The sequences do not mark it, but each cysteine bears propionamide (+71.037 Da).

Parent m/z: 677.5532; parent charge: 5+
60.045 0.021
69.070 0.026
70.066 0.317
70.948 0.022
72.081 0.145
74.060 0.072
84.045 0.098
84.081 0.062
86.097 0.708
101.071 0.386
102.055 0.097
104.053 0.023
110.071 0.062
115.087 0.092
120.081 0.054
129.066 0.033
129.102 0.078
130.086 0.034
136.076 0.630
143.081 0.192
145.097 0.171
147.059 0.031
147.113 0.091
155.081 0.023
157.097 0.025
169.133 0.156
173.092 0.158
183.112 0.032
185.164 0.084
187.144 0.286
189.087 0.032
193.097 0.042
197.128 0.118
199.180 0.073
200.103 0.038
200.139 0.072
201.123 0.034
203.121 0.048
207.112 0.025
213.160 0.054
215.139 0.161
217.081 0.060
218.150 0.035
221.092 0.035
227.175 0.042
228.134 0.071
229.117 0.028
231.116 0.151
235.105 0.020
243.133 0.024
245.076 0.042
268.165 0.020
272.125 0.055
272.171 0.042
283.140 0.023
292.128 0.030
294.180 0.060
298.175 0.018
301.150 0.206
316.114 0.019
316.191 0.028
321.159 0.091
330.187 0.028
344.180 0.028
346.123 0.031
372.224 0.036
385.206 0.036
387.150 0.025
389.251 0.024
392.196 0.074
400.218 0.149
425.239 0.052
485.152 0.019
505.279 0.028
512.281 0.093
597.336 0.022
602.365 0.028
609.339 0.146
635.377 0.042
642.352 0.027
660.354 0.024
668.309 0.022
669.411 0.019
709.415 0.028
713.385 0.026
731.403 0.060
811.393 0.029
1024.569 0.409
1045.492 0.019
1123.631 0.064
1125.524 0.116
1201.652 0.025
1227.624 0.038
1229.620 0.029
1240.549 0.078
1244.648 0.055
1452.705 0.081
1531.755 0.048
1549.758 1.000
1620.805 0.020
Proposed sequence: no peptide assigned

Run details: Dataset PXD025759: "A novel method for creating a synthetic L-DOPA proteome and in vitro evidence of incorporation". Material from Homo sapiens was analysed. Sample conditions: strain: SH-SY5Y; material: cell lysate tryptic digest (pooled, untreated cells); treatment: none (unconverted control digest); dose: none. Proteins were digested with trypsin. The peptides were measured on Q Exactive.